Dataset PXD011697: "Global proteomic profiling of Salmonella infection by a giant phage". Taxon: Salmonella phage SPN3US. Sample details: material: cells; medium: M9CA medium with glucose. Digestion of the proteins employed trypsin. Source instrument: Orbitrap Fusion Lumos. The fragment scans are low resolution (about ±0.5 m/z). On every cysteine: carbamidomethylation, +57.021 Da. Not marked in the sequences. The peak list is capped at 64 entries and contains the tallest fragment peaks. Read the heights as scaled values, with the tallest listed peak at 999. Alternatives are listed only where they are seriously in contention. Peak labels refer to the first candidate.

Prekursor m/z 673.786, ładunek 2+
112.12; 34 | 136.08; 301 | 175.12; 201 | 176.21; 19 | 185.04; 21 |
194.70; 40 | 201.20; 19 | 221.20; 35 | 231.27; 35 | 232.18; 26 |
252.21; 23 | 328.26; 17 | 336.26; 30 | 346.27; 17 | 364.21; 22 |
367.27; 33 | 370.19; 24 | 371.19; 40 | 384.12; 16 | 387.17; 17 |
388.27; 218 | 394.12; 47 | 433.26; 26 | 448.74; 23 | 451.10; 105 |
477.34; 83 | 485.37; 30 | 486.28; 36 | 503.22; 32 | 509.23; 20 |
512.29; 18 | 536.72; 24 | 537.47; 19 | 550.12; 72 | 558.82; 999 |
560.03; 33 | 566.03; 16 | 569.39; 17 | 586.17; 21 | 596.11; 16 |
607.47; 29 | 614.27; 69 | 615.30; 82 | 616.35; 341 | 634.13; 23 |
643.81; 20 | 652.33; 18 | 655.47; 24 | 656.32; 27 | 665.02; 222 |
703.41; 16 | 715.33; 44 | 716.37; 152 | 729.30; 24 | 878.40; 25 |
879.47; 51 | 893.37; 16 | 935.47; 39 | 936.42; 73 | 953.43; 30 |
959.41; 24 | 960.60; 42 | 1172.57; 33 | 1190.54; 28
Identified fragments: 136.08 [imm. Y]; 175.12 [y1]; 367.27 [y6^2]; 370.19 [y3-H2O]; 371.19 [y3-NH3]; 388.27 [y3]; 394.12 [b3]; 433.26 [b4-H2O]; 448.74 [y7^2]; 451.10 [b4]; 477.34 [y8^2]; 485.37 [y4-H2O]; 486.28 [y4-NH3]; 503.22 [y4]; 558.82 [y9^2]; 614.27 [b5]; 615.30 [y5-NH3]; 616.35 [y10^2]; 665.02 [parent-H2O^2]; 715.33 [b6]; 716.37 [y6-NH3]; 878.40 [y7-H2O]; 879.47 [y7-NH3]; 935.47 [y8-H2O]; 936.42 [y8-NH3]; 953.43 [y8]; 959.41 [b8]; 1172.57 [b10]
Peptide: DDYGYTEDGRR [firm]
Modified residues: none
Formula: C55H79N17O23
Calculated monoisotopic mass: 1345.5535 Da
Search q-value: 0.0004
Precursor neutral mass: 1345.557 Da
Stretches of unproven order: G9-R10